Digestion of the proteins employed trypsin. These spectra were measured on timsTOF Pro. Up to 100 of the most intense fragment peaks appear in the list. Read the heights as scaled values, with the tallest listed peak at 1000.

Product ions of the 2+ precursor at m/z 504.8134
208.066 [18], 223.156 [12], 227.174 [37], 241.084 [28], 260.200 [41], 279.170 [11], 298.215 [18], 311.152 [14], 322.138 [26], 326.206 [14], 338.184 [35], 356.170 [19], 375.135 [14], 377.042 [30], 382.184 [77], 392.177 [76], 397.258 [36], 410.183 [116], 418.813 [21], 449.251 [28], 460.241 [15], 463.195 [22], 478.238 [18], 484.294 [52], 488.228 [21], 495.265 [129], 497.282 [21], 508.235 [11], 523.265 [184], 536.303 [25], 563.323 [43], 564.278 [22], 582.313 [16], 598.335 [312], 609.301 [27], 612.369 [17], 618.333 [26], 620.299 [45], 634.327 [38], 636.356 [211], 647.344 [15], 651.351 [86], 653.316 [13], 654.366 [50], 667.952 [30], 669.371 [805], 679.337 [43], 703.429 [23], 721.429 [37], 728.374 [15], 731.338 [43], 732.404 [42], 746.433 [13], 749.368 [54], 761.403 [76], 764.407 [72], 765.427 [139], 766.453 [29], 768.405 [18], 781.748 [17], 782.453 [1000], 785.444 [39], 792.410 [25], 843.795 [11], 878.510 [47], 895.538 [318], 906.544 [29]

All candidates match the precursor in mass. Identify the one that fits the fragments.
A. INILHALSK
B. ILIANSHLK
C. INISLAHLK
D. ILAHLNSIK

B, ILIANSHLK. Ion matches (b and y): 1 for A, 9 for B, 4 for C and 5 for D.

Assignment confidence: 99%
Peaks accounted for: 227.17 b_2, 260.20 y_2, 298.22 int LIA, 338.18 int SHL, 397.26 y_3, 410.18 int ANSH, 484.29 y_4, 598.34 y_5, 612.37 b_6, 651.35 y_6-H2O, 669.37 y_6, 732.40 b_7-NH3, 765.43 y_7-NH3, 782.45 y_7, 878.51 y_8-NH3, 895.54 y_8